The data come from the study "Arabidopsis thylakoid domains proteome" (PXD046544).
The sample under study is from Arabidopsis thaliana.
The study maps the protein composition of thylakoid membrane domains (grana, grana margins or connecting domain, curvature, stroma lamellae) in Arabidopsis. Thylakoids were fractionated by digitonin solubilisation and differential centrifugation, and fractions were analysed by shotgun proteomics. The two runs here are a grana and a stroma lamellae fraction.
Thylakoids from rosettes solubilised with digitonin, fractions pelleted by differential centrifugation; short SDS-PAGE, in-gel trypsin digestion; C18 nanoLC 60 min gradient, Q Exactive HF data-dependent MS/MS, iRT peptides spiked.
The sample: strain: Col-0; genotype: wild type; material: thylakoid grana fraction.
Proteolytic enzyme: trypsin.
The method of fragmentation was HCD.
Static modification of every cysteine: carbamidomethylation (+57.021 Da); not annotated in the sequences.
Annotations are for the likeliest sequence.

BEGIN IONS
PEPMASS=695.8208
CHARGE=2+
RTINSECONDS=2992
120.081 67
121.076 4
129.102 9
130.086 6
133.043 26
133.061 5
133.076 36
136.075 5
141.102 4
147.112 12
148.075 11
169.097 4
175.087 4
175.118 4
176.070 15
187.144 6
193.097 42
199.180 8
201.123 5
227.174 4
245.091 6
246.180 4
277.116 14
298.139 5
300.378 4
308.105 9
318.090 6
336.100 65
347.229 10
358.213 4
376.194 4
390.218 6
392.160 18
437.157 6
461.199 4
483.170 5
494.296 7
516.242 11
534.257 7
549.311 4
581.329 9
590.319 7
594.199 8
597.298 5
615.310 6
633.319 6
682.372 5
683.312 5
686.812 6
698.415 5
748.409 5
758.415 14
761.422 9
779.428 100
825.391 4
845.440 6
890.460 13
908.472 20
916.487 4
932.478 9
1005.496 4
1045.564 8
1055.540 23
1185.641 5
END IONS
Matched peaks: 147.112 -> y1 +K; 246.180 -> y2 +V; 347.229 -> y3 +T; 494.296 -> y4 +F; 581.329 -> y5 +S; 682.372 -> y6 +T; 779.428 -> y7 +P; 390.218 -> y7++; 908.472 -> y8 +E; 1055.540 -> y9 +F; 176.070 -> b1 +[+27.9949]-F; 336.100 -> b2 +C; 483.170 -> b3 +F; 129.102 -> y1-H2O; 130.086 -> y1-NH3; 761.422 -> y7-H2O; 890.460 -> y8-H2O; 318.090 -> b2-H2O; 594.199 -> b4-H2O; 148.075 -> a1; 308.105 -> a2; 686.812 -> p-H2O++; 201.123 -> int. TV; 277.116 -> int. FE; 534.257 -> int. PTSFT; 633.319 -> int. PTSFTV; 120.081 -> Imm-F; 133.043 -> Imm-C(cam)
Top hit: [+27.9949]-FCFEPTSFTVK (confidence 0.85)
Molecular formula: C65H91N13O19S
Calculated monoisotopic mass: 1389.6275 Da
Error: -0.3 ppm
Share of listed intensity explained: 64%
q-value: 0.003
Precursor neutral mass: 1389.627 Da